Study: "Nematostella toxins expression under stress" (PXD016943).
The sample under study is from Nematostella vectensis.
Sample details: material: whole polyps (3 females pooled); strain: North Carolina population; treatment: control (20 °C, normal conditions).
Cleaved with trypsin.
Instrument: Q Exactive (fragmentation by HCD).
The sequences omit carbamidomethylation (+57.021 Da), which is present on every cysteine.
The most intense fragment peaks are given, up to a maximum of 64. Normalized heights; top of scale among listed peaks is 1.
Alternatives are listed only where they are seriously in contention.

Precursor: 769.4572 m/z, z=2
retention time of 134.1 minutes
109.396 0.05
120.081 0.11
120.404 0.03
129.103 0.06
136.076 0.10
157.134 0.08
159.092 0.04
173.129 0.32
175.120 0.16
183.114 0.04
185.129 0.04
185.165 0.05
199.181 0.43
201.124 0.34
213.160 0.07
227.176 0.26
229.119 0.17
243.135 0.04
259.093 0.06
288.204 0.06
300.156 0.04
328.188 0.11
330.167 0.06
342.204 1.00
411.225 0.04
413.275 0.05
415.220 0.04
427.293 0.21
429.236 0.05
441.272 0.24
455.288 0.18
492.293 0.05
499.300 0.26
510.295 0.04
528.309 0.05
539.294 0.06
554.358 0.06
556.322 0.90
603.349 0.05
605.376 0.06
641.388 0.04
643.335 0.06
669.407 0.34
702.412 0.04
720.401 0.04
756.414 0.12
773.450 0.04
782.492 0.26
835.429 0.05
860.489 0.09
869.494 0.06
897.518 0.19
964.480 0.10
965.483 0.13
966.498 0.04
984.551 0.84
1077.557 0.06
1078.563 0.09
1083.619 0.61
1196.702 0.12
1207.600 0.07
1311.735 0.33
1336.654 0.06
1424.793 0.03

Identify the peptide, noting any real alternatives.
- ILDIVSDLIGPNIR	0.99

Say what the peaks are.
175.120: y1
288.204: y2
499.300: y4
556.322: y5
669.407: y6
782.492: y7
897.518: y8
984.551: y9
1083.619: y10
1196.702: y11
1311.735: y12
227.176: b2
342.204: b3
455.288: b4
554.358: b5
641.388: b6
756.414: b7
869.494: b8
539.294: y5-NH3
199.181: a2
427.293: a4
185.165: internal-IV-CO
201.124: internal-LD-CO
213.160: internal-IV
229.119: internal-LD
328.188: internal-DIV
415.220: internal-DIVS
429.236: internal-SDLI
441.272: internal-LDIV

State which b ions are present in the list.
b2, b3, b4, b5, b6, b7 and b8.

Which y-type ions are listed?
y1, y2, y4, y5, y6, y7, y8, y9, y10, y11 and y12.

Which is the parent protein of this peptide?
Phytanoyl-CoA dioxygenase (NEMVEDRAFT_v1g238707, A7RJA0), residues 138 to 151.